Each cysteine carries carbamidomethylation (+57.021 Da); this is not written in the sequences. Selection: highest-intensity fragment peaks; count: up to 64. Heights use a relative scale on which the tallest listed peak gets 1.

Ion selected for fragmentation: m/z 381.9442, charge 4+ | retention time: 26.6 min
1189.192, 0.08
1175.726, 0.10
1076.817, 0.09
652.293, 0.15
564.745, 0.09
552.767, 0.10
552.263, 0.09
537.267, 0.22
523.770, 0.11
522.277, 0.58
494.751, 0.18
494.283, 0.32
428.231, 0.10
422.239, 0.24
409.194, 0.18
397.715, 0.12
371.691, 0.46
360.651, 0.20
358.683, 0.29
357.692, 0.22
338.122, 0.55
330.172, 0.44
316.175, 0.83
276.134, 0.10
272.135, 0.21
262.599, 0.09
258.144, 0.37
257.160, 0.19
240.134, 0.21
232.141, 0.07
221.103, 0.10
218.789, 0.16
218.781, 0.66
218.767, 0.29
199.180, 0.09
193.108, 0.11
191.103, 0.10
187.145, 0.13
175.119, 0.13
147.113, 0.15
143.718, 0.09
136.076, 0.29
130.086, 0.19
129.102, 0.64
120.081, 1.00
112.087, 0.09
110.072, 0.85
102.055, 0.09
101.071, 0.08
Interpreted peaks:
ion	m/z
imm(Q)	101.071
imm(H)	110.072
imm(R-NH3)	112.087
imm(F)	120.081
y1-H2O	129.102
y1-NH3	130.086
y1	147.113
y2-H2O	257.160
y2-NH3	258.144
b2	272.135
internal FQ	276.134
b5^2	330.172
b6-H2O^2	371.691
b3	409.194
y3	422.239
b7-H2O^2	428.231
a4	494.283
b8^2	494.751
b4	522.277
y4	537.267
b9^2	552.263
b9^2 isotope	552.767
y5	652.293
Hits: {"RDHLHTLN[Deamidated]DFQK": "99%"}
Modifications: deamidation on N8
Chemical formula: C66H101N21O21
Mass error: -0.3 ppm
Explained intensity: 57%
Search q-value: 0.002
Precursor neutral mass: 1523.748 Da
Stretches of unproven order: R1-D2, T6-L7, F10-Q11

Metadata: Taxon: Mus musculus. Experimental condition: strain: Neuro2A; material: cells; genotype: BioID-EML1 wild type; treatment: biotin; dose: 0.05 mM; extract: streptavidin pull-down of biotinylated proteins. Enzymatic digestion was performed using trypsin. MS2 spectra: HCD, acquired on Q Exactive.